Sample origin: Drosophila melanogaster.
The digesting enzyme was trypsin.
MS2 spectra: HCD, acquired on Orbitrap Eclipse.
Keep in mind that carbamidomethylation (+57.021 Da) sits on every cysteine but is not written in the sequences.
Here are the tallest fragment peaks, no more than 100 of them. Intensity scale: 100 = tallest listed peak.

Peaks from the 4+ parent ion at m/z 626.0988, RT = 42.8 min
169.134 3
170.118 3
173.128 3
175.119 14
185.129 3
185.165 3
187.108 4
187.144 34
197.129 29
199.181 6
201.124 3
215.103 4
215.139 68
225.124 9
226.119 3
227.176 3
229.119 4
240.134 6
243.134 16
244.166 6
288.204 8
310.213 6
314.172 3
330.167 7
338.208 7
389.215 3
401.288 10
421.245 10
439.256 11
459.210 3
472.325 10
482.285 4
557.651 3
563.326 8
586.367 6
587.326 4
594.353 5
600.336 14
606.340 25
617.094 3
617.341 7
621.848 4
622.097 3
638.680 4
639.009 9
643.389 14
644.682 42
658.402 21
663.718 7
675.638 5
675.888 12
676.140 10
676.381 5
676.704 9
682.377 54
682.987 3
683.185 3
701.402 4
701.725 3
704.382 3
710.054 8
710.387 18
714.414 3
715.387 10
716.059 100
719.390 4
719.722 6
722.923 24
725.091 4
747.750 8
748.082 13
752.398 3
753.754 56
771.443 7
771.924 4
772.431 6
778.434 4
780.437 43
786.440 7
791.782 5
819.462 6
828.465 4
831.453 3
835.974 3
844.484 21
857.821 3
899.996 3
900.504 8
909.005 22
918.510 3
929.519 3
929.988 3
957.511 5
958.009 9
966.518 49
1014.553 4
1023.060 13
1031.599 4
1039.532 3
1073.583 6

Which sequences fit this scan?
ELLTLDEKDEKRLFQGNALLR - 0.99

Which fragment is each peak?
y18+++ at 716.059; a2 at 215.139; y19+++ at 753.754; y17+++ at 682.377; y16++ at 966.518; y13++ at 780.437; y16+++ at 644.682; y15+++ at 606.340; y12++ at 722.923; y15++ at 909.005; y14++ at 844.484; y11++ at 658.402; b2 at 243.134; y1 at 175.119; y6 at 643.389; y17++ at 1023.060; b4-H2O at 439.256; y4 at 472.325; y3 at 401.288; b2-H2O at 225.124; y16-NH3++ at 958.009; y14+++ at 563.326; y2 at 288.204; b3-H2O at 338.208; TLD internal at 330.167; y7 at 771.443; y13-NH3++ 13C at 772.431; y18++ at 1073.583; y5 at 586.367; LL-CO internal at 199.181; y10++ at 594.353; y16-H2O++ at 957.511; y17-NH3++ at 1014.553; y13-NH3++ at 771.924; y9 at 1031.599; LD internal at 229.119; parent-NH3++++ at 621.848; y12+++ at 482.285; b9-H2O at 1039.532; LD-CO internal at 201.124; AL internal at 185.129; LL internal at 227.176; y15-H2O++ at 899.996; y14-NH3++ at 835.974; y8 at 918.510; parent-NH3++++ 13C at 622.097; TLDE internal at 459.210; y12-NH3++ at 714.414